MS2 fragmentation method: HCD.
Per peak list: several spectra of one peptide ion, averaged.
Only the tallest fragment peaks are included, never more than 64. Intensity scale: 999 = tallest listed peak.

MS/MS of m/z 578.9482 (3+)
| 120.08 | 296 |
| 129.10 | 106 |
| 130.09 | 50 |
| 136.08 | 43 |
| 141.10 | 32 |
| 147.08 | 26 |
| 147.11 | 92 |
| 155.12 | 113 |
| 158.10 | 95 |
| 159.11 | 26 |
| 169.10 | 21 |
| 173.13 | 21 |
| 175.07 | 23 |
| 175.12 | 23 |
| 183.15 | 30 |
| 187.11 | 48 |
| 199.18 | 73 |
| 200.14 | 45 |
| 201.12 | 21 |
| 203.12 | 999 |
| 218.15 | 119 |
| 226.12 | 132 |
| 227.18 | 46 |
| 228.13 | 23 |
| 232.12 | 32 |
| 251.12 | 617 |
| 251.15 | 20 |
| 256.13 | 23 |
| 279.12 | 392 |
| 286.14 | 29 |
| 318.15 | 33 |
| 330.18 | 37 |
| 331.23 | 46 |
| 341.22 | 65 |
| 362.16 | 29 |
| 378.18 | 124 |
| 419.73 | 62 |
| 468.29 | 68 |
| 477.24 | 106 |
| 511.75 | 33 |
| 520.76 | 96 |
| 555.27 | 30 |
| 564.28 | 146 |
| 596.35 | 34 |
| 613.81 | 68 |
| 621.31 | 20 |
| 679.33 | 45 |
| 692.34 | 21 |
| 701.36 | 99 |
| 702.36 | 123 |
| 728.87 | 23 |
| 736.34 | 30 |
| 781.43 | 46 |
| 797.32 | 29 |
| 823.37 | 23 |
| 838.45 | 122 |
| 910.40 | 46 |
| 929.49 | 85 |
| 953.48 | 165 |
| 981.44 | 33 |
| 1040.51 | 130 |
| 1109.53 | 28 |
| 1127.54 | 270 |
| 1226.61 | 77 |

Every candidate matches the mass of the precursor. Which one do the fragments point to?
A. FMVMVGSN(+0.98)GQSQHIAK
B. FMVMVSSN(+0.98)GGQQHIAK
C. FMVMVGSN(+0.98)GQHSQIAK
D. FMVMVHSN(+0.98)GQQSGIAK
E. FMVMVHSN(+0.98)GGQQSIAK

Option B. Matched b and y fragment ions: 13 for A, 20 for B, 11 for C, 11 for D and 11 for E.

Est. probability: 0.99
Peak identities: 120.08 is F immonium; 129.10 is y1-H2O; 130.09 is y1-NH3; 147.08 is int. SS-CO; 147.11 is y1; 159.11 is int. VS-CO; 169.10 is int. VS-H2O; 175.07 is int. SS; 187.11 is int. VS; 200.14 is y2-H2O; 201.12 is y2-NH3; 218.15 is y2; 251.12 is a2; 251.15 is int. HI; 279.12 is b2; 318.15 is int. MVS; 330.18 is int. VMV; 331.23 is y3; 362.16 is int. MVM; 378.18 is b3; 419.73 is y8 2+; 468.29 is y4; 477.24 is y9 2+; 511.75 is y10-H2O 2+; 520.76 is y10 2+; 555.27 is y11-H2O 2+; 564.28 is y11 2+; 596.35 is y5; 613.81 is y12 2+; 679.33 is y13 2+; 728.87 is y14 2+; 781.43 is y7; 838.45 is y8; 953.48 is y9; 1040.51 is y10; 1109.53 is y11-H2O; 1127.54 is y11; 1226.61 is y12